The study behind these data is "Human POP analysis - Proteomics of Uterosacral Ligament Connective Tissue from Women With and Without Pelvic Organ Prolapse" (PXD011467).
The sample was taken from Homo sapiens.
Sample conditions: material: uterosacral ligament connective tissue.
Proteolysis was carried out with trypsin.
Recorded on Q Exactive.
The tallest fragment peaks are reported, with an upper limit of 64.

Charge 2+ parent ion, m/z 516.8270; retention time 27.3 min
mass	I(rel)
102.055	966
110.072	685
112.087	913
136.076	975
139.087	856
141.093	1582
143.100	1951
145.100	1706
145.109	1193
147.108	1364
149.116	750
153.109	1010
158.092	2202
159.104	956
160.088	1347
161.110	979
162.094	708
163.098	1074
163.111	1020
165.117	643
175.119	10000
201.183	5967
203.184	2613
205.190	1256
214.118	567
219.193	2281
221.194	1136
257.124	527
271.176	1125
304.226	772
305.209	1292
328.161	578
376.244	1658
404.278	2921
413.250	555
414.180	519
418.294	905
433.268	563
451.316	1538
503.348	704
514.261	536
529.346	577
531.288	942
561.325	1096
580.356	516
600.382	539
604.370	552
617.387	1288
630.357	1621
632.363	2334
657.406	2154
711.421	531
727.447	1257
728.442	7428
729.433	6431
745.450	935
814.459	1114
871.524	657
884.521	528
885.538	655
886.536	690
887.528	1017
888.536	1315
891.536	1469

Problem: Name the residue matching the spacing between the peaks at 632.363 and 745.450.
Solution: Taking the difference yields 113.087, in agreement with leucine or isoleucine (L/I), residue mass 113.084.

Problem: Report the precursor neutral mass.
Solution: The neutral mass is 1031.639 Da, from (m/z − 1.00728) × 2.

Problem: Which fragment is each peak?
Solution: 175.119 is y1 | 632.363 is b5 | 158.092 is y1-NH3 | 657.406 is y7 | 376.244 is b1 | 727.447 is b6-H2O | 271.176 is y2-NH3 | 561.325 is b4 | 745.450 is b6 | 112.087 is imm(R-NH3) | 529.346 is y5 | 433.268 is b2 | 604.370 is a5 | 600.382 is y6 | 257.124 is internal GAGA

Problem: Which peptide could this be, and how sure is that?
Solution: [iTRAQ8plex]-AGAGALLR
Confidence: 99%

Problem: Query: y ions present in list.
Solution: y1, y5, y6 and y7.